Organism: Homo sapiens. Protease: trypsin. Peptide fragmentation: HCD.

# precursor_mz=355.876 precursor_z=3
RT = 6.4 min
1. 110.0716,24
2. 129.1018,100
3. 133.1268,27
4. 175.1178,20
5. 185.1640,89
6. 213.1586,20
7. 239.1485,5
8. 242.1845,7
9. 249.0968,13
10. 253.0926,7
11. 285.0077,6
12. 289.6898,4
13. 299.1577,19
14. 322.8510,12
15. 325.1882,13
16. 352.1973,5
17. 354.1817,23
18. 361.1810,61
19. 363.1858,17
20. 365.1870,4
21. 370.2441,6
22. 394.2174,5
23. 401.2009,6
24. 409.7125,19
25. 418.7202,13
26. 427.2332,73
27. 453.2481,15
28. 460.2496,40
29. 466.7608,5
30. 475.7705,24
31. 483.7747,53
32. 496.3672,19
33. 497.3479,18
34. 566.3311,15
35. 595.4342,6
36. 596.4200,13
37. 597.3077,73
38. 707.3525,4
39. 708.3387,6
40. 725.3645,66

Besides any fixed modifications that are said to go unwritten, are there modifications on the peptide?
No, nothing to report.

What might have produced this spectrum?
VLKQHVGER, 99%

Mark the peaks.
175.1178 y1, 361.1810 y3, 460.2496 y4, 597.3077 y5, 299.1577 y5++, 725.3645 y6, 363.1858 y6++, 427.2332 y7++, 483.7747 y8++, 322.8510 y8+++, 213.1586 b2, 707.3525 y6-H2O, 708.3387 y6-NH3, 354.1817 y6-H2O++, 418.7202 y7-NH3++, 185.1640 a2, 242.1845 internal-LK, 370.2441 internal-LKQ, 394.2174 internal-KQH, 110.0716 imm. H